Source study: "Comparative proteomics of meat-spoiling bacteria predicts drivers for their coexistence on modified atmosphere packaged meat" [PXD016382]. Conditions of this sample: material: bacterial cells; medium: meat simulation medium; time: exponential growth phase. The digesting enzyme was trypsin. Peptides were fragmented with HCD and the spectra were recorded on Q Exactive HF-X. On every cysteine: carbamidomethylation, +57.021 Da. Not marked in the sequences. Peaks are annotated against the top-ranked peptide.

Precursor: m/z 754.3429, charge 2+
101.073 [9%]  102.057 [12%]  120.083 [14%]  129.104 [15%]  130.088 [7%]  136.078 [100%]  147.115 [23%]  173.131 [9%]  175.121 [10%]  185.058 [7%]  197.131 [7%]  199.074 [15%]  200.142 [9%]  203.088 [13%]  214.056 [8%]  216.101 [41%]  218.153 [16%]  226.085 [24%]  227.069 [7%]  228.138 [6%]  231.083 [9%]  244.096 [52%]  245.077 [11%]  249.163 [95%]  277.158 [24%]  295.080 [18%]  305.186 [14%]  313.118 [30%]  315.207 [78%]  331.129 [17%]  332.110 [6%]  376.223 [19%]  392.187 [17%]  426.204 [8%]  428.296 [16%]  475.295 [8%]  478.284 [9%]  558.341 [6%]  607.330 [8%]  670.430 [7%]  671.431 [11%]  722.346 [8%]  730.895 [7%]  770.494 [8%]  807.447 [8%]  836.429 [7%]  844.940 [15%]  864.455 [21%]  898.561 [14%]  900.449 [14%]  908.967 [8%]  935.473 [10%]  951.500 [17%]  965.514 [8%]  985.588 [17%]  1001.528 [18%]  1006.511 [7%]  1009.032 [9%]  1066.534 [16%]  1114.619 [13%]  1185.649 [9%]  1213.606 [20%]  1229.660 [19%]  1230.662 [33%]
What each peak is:
mz,ion
175.121,y1 +R
478.284,y4 +GFV
607.330,y5 +E
807.447,y7 +SI
951.500,y9 +GS
1066.534,y10 +D
1213.606,y11 +F
295.080,b2 +M(+15.99)M(+15.99)
231.083,b2-CH4SO
722.346,prec-CH4SO^2
102.057,immonium E
120.083,immonium F
Candidate: M(+15.99)M(+15.99)FDGSSIEGFVR
Certainty: 90%
Also possible: none in contention
Modified residues: oxidation on M1 and oxidation on M2; Chemical formula: C64H98N16O22S2; Theoretical neutral mass: 1506.6483 Da; Mass error: +15.2 ppm; Bond coverage: 7 of 12; Measured neutral mass: 1506.671 Da; Order not shown by the fragments: G5-S6, S7-I8, G10-V12
Another precursor seems to contribute: NESLQNNFQALHNQFVASAK (3+), giving y1 147.115, y2 218.153, b2 244.096, y3 305.186, b3 331.129, y4 376.223, y5 475.295, y9 1001.528, y10 1114.619, y11 1185.649